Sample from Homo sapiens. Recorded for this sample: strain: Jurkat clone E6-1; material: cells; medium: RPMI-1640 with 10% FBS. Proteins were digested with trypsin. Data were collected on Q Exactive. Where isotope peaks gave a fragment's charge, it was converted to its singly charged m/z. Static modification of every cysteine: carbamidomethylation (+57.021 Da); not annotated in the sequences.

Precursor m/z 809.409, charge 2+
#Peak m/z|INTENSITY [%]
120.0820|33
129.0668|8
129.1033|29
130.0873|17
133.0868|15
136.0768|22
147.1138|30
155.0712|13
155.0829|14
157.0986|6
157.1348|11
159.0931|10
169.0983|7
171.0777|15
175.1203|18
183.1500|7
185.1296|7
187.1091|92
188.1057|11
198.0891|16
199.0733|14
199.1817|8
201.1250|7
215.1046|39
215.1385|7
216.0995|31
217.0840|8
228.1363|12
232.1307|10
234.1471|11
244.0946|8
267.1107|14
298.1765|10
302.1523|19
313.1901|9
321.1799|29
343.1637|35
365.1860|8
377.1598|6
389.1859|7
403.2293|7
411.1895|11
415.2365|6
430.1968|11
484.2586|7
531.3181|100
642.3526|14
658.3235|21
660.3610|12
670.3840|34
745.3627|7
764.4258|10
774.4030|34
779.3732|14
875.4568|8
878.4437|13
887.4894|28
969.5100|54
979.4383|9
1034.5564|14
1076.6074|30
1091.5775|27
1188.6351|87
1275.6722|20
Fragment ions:
- y1, 147.1138
- y2, 234.1471
- y3, 321.1799
- y5, 531.3181
- y6, 660.3610
- y7, 774.4030
- y8, 887.4894
- y9, 1034.5564
- y10, 1091.5775
- y11, 1188.6351
- y12, 1275.6722
- b2, 215.1046
- b3, 343.1637
- b4, 430.1968
- y1-H2O, 129.1033
- y1-NH3, 130.0873
- y6-H2O, 642.3526
- a2, 187.1091
- int. PG, 155.0829
- int. QS-CO, 188.1057
- int. QS-H2O, 198.0891
- int. LS, 201.1250
- int. QS, 216.0995
- int. VQ, 228.1363
- int. NE, 244.0946
- int. PLS, 298.1765
- int. PGF, 302.1523
- int. SPGF, 389.1859
- int. PGFL, 415.2365
- int. PGFLNE, 658.3235
- F immonium, 120.0820
Putative peptide: DVQSPGFLNEPLSSK
ID confidence: confident
Mods: none; Elemental formula: C71H112N18O25; Monoisotopic mass: 1616.8046 Da; Bond coverage: 12 of 14; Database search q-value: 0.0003; Residues the ladder does not order: D1-V2, P11-L12